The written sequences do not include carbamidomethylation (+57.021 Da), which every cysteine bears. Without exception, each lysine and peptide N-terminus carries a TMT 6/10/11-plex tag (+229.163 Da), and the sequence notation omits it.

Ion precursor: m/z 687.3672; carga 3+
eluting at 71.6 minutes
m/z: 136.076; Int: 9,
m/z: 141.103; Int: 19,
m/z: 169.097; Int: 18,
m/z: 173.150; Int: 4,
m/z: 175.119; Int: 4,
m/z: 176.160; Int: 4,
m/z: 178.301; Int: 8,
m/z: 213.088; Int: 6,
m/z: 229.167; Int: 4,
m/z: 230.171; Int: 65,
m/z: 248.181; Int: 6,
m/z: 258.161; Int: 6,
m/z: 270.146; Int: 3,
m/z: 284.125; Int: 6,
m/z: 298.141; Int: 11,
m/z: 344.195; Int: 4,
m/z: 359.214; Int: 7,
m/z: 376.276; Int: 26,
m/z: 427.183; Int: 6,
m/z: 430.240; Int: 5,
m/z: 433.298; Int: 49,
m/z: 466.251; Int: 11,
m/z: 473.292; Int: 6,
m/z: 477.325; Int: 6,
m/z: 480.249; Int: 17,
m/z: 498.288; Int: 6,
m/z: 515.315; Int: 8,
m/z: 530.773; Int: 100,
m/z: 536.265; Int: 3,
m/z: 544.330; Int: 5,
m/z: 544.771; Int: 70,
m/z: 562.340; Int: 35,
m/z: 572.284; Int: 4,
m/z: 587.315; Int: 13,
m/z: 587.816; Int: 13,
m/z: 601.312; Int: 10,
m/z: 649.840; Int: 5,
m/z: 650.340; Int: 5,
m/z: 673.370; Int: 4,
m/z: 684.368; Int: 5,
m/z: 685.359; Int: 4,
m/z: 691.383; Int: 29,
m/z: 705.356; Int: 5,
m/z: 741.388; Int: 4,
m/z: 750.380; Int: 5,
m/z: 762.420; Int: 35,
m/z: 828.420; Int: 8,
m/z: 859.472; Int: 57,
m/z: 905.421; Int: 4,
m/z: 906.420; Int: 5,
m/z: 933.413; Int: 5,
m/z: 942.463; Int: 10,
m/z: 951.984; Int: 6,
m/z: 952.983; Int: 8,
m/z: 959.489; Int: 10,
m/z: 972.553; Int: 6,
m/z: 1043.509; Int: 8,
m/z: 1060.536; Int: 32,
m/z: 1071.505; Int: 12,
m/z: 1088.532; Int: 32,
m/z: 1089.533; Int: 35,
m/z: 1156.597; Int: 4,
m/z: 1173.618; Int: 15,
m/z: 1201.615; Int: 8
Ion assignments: int(PA-CO) at 141.103 | int(PA) at 169.097 | whole tag at 230.171 | b2++ at 258.161 | int(PAE) at 298.141 | b1 at 359.214 | y1 at 376.276 | int(PAEE) at 427.183 | y6++ at 430.240 | y2 at 433.298 | b6++ at 480.249 | b2-NH3 at 498.288 | b2 at 515.315 | y3-H2O at 544.330 | b7++ at 544.771 | y3 at 562.340 | b8++ at 601.312 | b9++ at 649.840 | b9++ isotope at 650.340 | y4-H2O at 673.370 | b3-NH3 at 684.368 | b10++ at 685.359 | y4 at 691.383 | b4-NH3 at 741.388 | y5 at 762.420 | b5-NH3 at 828.420 | y6 at 859.472 | b6-NH3 at 942.463 | b6 at 959.489 | y7 at 972.553 | a7 at 1060.536 | b7-NH3 at 1071.505 | b7 at 1088.532 | b7 isotope at 1089.533 | a8 at 1173.618 | b8 at 1201.615
Possible identities:
  ERWGSNELPAEEGK | secure
Elemental formula: C84[13C]8H144N22[15N]2O29 | Theoretical neutral mass: 2059.0740 Da | Mass error: +2.8 ppm | Backbone bonds with an ion: 10 of 13 | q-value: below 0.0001 | From protein: Sarcoplasmic/endoplasmic reticulum calcium ATPase 2 (Atp2a2, O55143) | Taxon: Mus musculus | Precursor neutral mass: 2059.080 Da | Stretches of unproven order: W3-N6

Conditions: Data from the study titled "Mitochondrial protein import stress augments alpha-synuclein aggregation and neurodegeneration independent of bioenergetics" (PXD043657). Source species: Mus musculus. Sample conditions: material: spinal cord, Triton X-100 insoluble fraction; extract: 0.5% Triton X-100 insoluble fraction. enzyme=trypsin. Instrument = Orbitrap Fusion Lumos.